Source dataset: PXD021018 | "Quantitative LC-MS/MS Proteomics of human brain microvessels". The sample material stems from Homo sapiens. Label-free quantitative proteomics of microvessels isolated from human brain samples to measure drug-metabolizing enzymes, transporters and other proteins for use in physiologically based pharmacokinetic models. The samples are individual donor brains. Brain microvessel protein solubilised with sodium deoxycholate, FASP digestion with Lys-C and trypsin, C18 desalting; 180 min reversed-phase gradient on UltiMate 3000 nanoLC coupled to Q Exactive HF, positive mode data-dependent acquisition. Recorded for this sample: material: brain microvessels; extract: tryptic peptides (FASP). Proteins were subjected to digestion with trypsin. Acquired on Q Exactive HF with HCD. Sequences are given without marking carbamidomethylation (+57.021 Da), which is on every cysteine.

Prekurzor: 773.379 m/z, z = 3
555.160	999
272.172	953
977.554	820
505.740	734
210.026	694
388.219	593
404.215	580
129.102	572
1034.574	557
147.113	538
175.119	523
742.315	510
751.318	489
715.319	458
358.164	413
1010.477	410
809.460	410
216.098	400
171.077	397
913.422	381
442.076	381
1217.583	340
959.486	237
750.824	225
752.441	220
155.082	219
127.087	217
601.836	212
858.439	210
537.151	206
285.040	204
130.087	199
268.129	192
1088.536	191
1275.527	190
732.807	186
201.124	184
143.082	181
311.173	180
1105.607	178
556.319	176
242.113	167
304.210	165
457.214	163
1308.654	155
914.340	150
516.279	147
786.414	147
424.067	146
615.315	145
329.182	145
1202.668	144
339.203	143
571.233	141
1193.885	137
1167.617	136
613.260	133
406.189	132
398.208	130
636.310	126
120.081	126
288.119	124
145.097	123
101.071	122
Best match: VEDKPGTHFTPVPPTPPDACR, probability 90%
Modified residues: only the fixed ones | Chemical formula: C102H156N28O32S | Calculated mass: 2317.1161 Da | Intensity explained: 19% | Bonds covered: 5 of 20 | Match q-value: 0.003 | Protein's organism: Homo sapiens | Observed mass: 2317.115 Da | Peptide ends: one end was not made by the enzyme | Residues the ladder does not order: V1-V12, P14-T15, P16-D18, A19-C20
Explained peaks: 120.08 [imm(F)], 175.12 [y1], 201.12 [a2], 358.16 [y6(2+)], 406.19 [y3], 457.21 [y8(2+)], 505.74 [y9(2+)], 715.32 [y6], 913.42 [y8], 1010.48 [y9], 1308.65 [b12]